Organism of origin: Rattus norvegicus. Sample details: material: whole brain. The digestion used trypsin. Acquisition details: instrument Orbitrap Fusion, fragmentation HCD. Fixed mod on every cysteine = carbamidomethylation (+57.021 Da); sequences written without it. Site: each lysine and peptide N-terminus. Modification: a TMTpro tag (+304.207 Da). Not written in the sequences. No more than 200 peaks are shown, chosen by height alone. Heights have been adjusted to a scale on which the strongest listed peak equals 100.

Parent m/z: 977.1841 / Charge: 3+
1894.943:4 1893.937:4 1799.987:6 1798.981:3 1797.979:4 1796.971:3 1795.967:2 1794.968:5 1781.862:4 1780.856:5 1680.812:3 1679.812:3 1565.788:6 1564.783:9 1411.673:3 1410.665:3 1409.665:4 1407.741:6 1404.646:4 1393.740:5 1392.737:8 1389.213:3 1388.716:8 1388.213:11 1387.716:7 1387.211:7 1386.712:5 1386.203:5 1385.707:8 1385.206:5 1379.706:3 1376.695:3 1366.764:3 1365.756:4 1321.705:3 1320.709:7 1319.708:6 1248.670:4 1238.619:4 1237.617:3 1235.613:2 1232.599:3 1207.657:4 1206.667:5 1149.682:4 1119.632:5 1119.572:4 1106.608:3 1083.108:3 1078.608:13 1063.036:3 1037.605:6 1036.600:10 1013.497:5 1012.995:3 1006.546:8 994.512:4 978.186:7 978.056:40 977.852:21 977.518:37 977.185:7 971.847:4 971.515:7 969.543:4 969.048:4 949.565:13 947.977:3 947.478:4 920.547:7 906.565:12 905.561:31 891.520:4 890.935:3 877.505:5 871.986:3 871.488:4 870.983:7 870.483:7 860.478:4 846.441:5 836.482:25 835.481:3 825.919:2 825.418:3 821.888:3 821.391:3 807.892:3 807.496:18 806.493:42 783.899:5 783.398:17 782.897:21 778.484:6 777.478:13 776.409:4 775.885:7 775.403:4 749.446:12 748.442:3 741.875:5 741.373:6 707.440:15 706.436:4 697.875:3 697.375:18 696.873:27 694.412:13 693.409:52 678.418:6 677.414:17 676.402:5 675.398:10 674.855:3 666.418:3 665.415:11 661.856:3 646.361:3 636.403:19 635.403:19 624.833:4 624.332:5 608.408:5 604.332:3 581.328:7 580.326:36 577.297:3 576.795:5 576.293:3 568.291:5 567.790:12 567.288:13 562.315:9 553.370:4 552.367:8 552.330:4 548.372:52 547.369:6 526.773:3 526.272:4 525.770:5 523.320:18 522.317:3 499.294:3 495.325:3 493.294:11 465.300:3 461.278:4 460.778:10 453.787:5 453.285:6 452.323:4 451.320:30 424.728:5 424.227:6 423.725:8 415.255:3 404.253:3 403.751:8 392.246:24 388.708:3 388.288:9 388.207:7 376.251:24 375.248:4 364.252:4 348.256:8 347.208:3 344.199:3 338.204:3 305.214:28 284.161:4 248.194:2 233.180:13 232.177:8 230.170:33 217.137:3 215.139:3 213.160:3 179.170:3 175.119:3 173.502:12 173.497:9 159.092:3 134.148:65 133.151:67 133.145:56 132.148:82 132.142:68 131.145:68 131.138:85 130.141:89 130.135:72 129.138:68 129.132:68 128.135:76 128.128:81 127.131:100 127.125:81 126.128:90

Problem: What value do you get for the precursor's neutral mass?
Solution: 2928.530 Da. Working: subtract the proton mass 1.00728 from the m/z, then multiply by 3.

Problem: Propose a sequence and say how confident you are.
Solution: {"STSILVMLTDGDANTGESRPEK": "98%"}

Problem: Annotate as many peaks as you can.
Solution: 126.128 -> reporter ion; 127.125 -> reporter ion; 127.131 -> reporter ion; 128.128 -> reporter ion; 128.135 -> reporter ion; 129.132 -> reporter ion; 129.138 -> reporter ion; 130.135 -> reporter ion; 130.141 -> reporter ion; 131.138 -> reporter ion; 131.145 -> reporter ion; 132.142 -> reporter ion; 132.148 -> reporter ion; 133.145 -> reporter ion; 133.151 -> reporter ion; 134.148 -> reporter ion; 305.214 -> tag ion; 344.199 -> internal LVM; 364.252 -> a1; 392.246 -> b1; 415.255 -> internal TSIL; 451.320 -> y1; 452.323 -> y1 isotope; 460.778 -> y5++; 461.278 -> y5++ isotope; 465.300 -> a2; 493.294 -> b2; 552.330 -> a3; 562.315 -> b3-H2O; 580.326 -> b3; 581.328 -> b3 isotope; 604.332 -> y8++; 665.415 -> a4; 666.418 -> a4 isotope; 675.398 -> b4-H2O; 676.402 -> b4-H2O isotope; 677.414 -> y3; 678.418 -> y3 isotope; 693.409 -> b4; 694.412 -> b4 isotope; 696.873 -> y10++; 697.375 -> y10++ isotope; 697.875 -> y10++ 2nd isotope; 782.897 -> y12++; 783.398 -> y12++ isotope; 783.899 -> y12++ 2nd isotope; 806.493 -> b5; 807.496 -> b5 isotope; 890.935 -> y14++; 905.561 -> b6; 906.565 -> b6 isotope; 920.547 -> y5; 947.478 -> y15++; 947.977 -> y15++ isotope; 971.515 -> parent-NH3+++; 971.847 -> parent-NH3+++ isotope; 977.185 -> parent+++; 1012.995 -> y16++; 1013.497 -> y16++ isotope; 1036.600 -> b7; 1037.605 -> b7 isotope; 1106.608 -> y7; 1149.682 -> b8; 1365.756 -> b10; 1366.764 -> b10 isotope; 1392.737 -> y10; 1393.740 -> y10 isotope; 1564.783 -> y12; 1565.788 -> y12 isotope; 1679.812 -> y13; 1680.812 -> y13 isotope; 1780.856 -> y14; 1781.862 -> y14 isotope; 1893.937 -> y15; 1894.943 -> y15 isotope
Likely also present: AFLAELEQNSPK/2 at m/z 978.05, with 523.320 -> b2; 548.372 -> y2; 635.403 -> y3; 636.403 -> b3; 707.440 -> b4; 749.446 -> y4; 836.482 -> b5; 877.505 -> y5; 949.565 -> b6; 1006.546 -> y6; 1078.608 -> b7; 1119.632 -> y7; 1206.667 -> b8; 1248.670 -> y8; 1319.708 -> y9; 1320.709 -> b9; 1407.741 -> b10